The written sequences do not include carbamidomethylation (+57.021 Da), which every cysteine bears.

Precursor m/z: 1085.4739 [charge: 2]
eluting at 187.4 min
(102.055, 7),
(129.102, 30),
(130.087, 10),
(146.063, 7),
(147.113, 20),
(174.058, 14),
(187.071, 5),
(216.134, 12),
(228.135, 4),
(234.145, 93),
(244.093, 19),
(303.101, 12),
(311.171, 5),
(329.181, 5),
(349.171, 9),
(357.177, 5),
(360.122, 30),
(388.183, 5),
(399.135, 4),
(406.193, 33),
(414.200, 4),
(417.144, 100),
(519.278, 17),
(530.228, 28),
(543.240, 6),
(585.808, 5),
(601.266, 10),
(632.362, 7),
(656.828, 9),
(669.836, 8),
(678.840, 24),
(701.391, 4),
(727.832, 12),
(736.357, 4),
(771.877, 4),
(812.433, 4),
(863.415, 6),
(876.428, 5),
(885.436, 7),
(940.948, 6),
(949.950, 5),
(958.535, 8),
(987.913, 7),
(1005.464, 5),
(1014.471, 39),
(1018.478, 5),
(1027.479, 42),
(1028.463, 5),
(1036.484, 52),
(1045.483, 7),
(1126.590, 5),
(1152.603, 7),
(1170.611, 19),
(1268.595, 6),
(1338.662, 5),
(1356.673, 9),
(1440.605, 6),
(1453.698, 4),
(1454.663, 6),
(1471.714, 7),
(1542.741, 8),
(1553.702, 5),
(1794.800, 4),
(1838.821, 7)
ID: [Acetyl]-MEGGLADGEPDRTS[Phospho]LLGDSK
Certainty: 70%
Next best: [Acetyl]-MEGGLADGEPDRT[Phospho]SLLGDSK, probability 25%
The doubt is over which residue is modified.
Assigned peaks, assuming the first:
mz,ion
147.113,y1
234.145,y2
349.171,y3
406.193,y4
519.278,y5
632.362,y6
1268.595,y11
1454.663,y13
727.832,y13++
174.058,b1
303.101,b2
360.122,b3
417.144,b4
530.228,b5
601.266,b6
129.102,y1-H2O
130.087,y1-NH3
216.134,y2-H2O
388.183,y4-H2O
958.535,y9-H3PO4
1170.611,y11-H3PO4
585.808,y11-H3PO4++
1356.673,y13-H3PO4
678.840,y13-H3PO4++
1471.714,y14-H3PO4
736.357,y14-H3PO4++
1542.741,y15-H3PO4
771.877,y15-H3PO4++
885.436,y18-H3PO4++
949.950,y19-H3PO4++
399.135,b4-H2O
1440.605,b14-H3PO4
1553.702,b15-H3PO4
1838.821,b18-H3PO4
146.063,a1
1036.484,prec-H3PO4++
187.071,int(EG)
228.135,int(GGL)
244.093,int(EGG)
357.177,int(EGGL)
102.055,imm E

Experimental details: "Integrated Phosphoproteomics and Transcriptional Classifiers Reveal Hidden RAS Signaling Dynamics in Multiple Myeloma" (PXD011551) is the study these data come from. Species: Homo sapiens. Recorded for this sample: health: multiple myeloma; strain: AMO-1; extract: phosphopeptide enrichment (Fe3+-IMAC). Digest: trypsin. Instrument used: Q Exactive Plus. Fragmentation used: HCD.